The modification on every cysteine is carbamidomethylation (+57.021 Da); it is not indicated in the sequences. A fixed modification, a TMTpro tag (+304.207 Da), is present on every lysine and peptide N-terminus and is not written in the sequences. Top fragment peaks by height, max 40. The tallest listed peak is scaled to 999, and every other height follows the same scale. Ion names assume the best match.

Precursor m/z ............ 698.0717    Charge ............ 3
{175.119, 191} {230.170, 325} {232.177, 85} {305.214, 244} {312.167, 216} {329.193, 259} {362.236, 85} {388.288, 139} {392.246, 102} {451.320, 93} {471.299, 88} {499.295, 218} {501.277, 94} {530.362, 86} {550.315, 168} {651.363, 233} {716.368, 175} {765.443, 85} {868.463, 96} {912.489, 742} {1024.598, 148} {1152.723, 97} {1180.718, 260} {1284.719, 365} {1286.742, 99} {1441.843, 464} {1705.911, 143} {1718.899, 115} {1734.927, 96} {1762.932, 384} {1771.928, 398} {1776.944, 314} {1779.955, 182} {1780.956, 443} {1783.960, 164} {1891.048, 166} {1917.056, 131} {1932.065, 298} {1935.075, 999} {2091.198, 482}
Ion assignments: y1 +R at 175.119, y3 +PG at 329.193, y5 +AT at 501.277, y7 +TN at 716.368, y9 +PV at 912.489, y11 +PK at 1441.843, b1 +S at 392.246, b3 +GT at 550.315, b4 +T at 651.363, b6 +PK at 1180.718, y3-NH3 at 312.167, a6 at 1152.723, cleaved tag at 305.214
Proposed peptides: {"SGTTPKPVTNATPGR": 0.99}
PTMs: only the fixed ones; Chemical formula: C78[13C]14H156N22[15N]4O28; Theoretical neutral mass: 2091.1933 Da; Intensity explained: 34%; Bond coverage: 8 of 14; Precursor neutral mass: 2091.193 Da; Order not fixed by the main ion series: G2-T3, P5-K6, P7-V8, T9-N10, A11-T12, P13-G14

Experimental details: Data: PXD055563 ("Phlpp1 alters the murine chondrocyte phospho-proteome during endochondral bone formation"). Source organism: Mus musculus. Proteolysis was carried out with trypsin. Mass spectrometer: Orbitrap Fusion Lumos.